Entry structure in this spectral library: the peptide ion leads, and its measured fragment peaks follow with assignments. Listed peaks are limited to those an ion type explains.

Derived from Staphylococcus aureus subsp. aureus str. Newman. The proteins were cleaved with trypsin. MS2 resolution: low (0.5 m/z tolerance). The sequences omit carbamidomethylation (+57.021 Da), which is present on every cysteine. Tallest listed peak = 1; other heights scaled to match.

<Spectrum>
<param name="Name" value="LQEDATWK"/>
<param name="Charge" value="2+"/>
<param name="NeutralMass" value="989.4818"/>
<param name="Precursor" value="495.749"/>
<mz_values>225.16 242.10 333.31 371.28 430.33 439.22 486.53 620.41 731.34 749.36 750.22 860.40 861.53 877.46</mz_values>
<intensity_values>0.06 0.18 0.03 0.03 0.09 0.10 0.53 0.12 0.03 1.00 0.02 0.07 0.03 0.06</intensity_values>
<ann>"b2-NH3" "b2" "y2" "b3" "y7-H2O²⁺" "y7²⁺" "precursor-H2O²⁺" "y5" "y6-H2O" "y6" "y6 13C" "y7-NH3" "y7-NH3 13C" "y7"</ann>
</Spectrum>
Match confidence: 99%

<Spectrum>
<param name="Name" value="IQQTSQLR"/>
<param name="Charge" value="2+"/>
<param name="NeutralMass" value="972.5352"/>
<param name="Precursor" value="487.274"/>
<mz_values>175.18 225.13 242.13 288.28 370.27 421.93 430.71 471.35 478.16 503.34 558.35 604.36 686.48 714.40 732.50 843.56 844.49</mz_values>
<intensity_values>0.02 0.06 0.27 0.04 0.06 0.13 0.13 0.07 0.67 0.08 0.02 0.30 0.03 0.07 1.00 0.02 0.01</intensity_values>
<ann>"y1" "b2-NH3" "b2" "y2" "b3" "y7-H2O²⁺" "y7²⁺" "b4" "precursor-H2O²⁺" "y4" "b5" "y5" "b6" "y6-H2O" "y6" "y7-NH3" "y7-NH3 13C"</ann>
</Spectrum>
Match confidence: 99%

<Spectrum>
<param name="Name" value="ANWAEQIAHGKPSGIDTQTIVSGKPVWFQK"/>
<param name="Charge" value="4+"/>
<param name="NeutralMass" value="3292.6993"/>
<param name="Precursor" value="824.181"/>
<mz_values>355.15 372.21 373.18 426.21 539.66 572.32 588.42 608.49 697.09 758.84 804.50 865.88 908.40 951.64 975.23 1037.10 1044.86 1060.33 1076.65 1109.67 1137.27 1153.28 1175.84 1176.78 1181.87 1206.65 1207.66 1389.65</mz_values>
<intensity_values>0.02 0.04 0.01 0.03 0.03 0.03 0.03 0.03 0.28 0.13 0.39 0.14 0.16 0.60 1.00 0.49 0.69 0.10 0.10 0.06 0.06 0.04 0.07 0.05 0.05 0.08 0.04 0.03</intensity_values>
<ann>"b3-NH3" "b3" "b3 13C" "b4-NH3" "b10²⁺" "b5" "y10²⁺" "y4" "y19³⁺" "y21³⁺" "y6" "y24³⁺" "y25³⁺" "y26³⁺" "y27³⁺" "y28³⁺" "y19²⁺" "b20²⁺" "y9" "b21²⁺" "y21²⁺" "b22²⁺" "y10" "y10 13C" "b23²⁺" "b11" "b11 13C" "y12"</ann>
</Spectrum>
Match confidence: 99%